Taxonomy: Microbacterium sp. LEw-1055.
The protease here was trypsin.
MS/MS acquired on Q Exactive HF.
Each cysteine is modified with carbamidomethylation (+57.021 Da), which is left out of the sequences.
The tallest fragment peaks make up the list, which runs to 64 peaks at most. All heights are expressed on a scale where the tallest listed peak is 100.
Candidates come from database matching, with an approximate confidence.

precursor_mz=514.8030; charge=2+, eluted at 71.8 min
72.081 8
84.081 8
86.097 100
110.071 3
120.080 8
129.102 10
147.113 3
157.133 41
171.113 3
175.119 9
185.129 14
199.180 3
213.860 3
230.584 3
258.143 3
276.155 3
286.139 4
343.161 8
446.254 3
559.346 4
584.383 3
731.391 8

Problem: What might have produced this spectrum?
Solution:
#1 ALIGDLGIEK	high, 99%

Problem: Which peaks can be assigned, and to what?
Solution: 147.113 y_1, 276.155 y_2, 446.254 y_4, 559.346 y_5, 731.391 y_7, 185.129 b_2, 129.102 y_1-H2O, 258.143 y_2-H2O, 157.133 a_2, 171.113 int. IG, 286.139 int. IGD, 343.161 int. GDLG, 84.081 imm. K-NH3, 86.097 imm. L/I

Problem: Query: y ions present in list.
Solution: y1, y2, y4, y5 and y7.

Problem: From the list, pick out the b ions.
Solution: b2.

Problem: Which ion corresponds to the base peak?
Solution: m/z 86.097 is imm. L/I: the immonium ion of leucine or isoleucine.

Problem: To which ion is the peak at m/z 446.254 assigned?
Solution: For m/z 446.254, the assignment is y_4: the last 4 residues (GIEK), charge 1+.